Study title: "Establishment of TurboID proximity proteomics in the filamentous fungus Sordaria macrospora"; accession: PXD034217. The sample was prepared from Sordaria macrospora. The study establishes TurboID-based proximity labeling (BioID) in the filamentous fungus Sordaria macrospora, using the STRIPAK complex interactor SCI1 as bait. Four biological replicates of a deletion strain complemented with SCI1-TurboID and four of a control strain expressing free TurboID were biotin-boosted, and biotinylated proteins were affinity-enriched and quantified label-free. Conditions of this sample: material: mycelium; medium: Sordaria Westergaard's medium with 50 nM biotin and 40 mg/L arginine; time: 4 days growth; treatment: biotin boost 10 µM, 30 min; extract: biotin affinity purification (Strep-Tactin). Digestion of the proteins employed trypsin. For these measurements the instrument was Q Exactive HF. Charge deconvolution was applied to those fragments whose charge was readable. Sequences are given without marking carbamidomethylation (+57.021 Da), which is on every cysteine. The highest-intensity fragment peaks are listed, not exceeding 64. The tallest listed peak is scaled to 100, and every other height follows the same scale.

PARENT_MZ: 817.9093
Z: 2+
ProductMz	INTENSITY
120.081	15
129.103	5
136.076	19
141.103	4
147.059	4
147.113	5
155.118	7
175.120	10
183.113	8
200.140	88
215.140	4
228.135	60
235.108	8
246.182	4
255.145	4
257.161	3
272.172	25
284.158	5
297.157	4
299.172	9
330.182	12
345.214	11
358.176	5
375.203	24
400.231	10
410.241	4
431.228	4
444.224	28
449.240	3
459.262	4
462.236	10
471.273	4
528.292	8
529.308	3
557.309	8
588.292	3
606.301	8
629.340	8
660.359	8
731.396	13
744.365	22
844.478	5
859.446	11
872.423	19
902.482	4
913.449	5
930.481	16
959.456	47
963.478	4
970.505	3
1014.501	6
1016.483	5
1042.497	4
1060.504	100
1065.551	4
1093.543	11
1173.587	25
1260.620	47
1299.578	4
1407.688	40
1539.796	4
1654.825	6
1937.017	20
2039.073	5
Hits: {"NIFSITSQS[+27.9949]TGAQPR": "90%"}
Mods: formylation on S9; Calculated mass: 1633.8060 Da; Matched intensity: 71%; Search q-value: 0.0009; Source protein: nitric oxide dioxygenase (SMACR_05696, A0A8S8ZP45); Precursor neutral mass: 1633.804 Da; Stretches of unproven order: N1-I2
Interpreted peaks:
- immonium F, 120.08
- y1, 175.12
- a2, 200.14
- int IT, 215.14
- b2, 228.14
- int FS, 235.11
- y2-NH3, 255.15
- y2, 272.17
- int AQP, 297.16
- b3-NH3, 358.18
- b3, 375.20
- y3, 400.23
- b4-H2O, 444.22
- int FSIT, 449.24
- b4, 462.24
- y4, 471.27
- y5, 528.29
- b5-H2O, 557.31
- y6, 629.34
- y7, 744.37
- y8, 872.42
- y9, 959.46
- y10-H2O, 1042.50
- y10, 1060.50
- y11, 1173.59
- y12, 1260.62
- y13, 1407.69